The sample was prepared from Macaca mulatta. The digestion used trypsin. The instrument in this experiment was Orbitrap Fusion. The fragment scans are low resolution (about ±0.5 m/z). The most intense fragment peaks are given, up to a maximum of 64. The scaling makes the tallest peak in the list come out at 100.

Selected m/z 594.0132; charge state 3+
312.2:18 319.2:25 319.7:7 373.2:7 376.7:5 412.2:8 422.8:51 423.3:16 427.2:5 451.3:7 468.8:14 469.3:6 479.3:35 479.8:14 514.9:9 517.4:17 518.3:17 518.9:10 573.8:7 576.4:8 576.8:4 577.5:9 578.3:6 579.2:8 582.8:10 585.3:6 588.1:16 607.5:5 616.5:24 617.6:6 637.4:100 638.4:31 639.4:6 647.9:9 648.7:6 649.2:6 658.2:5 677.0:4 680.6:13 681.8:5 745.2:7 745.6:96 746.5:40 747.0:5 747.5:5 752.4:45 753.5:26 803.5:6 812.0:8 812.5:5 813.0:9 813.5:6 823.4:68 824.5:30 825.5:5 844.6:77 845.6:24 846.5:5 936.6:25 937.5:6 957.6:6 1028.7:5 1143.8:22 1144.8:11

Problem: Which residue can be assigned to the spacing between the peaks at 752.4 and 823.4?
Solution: The two peaks differ by 71.0; this matches alanine (A), residue mass 71.0.

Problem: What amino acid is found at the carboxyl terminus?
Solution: R, that is, arginine.

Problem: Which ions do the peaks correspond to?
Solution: y2 312.2 | y3 427.2 | y5 637.4 | y5^2 319.2 | y6 752.4 | y6^2 376.7 | y7 823.4 | y7^2 412.2 | y8 936.6 | y8^2 468.8 | y10^2 582.8 | b2 517.4 | b3 616.5 | b4 745.6 | b5 844.6 | b5^2 422.8 | b6 957.6 | b6^2 479.3 | b7 1028.7 | b7^2 514.9 | b8 1143.8 | b12^2 803.5 | prec-H2O^3 588.1 | b3 iso1 617.6 | y5 iso1 638.4 | b4 iso1 746.5 | y6 iso1 753.5 | y7 iso1 824.5 | b5 iso1 845.6 | y8 iso1 937.5 | b8 iso1 1144.8

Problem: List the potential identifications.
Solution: [TMTpro]-VLVEVLADPLDHR
Estimated confidence: firm